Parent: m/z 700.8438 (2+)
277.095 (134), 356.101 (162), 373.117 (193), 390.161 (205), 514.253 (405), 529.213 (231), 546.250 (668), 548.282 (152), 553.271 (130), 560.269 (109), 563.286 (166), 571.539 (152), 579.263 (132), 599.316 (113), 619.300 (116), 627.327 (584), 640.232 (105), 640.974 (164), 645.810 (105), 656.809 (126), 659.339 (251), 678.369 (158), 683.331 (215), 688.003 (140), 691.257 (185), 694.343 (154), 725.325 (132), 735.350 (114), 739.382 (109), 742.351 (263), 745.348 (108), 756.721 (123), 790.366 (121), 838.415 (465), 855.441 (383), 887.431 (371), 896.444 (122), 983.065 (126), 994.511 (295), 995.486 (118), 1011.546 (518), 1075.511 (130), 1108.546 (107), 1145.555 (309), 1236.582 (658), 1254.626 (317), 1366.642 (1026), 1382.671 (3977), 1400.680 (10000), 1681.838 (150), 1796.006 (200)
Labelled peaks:
- 390.161: y3 +NQE
- 546.250: y5 +GV
- 659.339: y6 +I
- 790.366: y7 +M
- 887.431: y8 +P
- 514.253: b4
- 742.351: b6 +PM
- 855.441: b7 +I
- 1011.546: b9 +GV
- 563.286: b10++ +N
- 627.327: b11++ +Q
- 1254.626: y11-H2O
- 725.325: b6-NH3
- 838.415: b7-NH3
- 994.511: b9-NH3
- 1108.546: b10-NH3
- 1236.582: b11-NH3
- 1400.680: p
Proposed peptide: QQKEPMIGVNQE, 0.99
Monoisotopic mass: 1399.6766 Da; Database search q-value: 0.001; From protein: Alpha-S1-casein (CSN1S1, P02662); Position in protein: 145-156; Protein's organism: Bos taurus

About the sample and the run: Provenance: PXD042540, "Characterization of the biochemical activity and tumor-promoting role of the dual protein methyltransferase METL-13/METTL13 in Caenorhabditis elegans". The sample material stems from Caenorhabditis elegans. Digestion was done with Glu-C.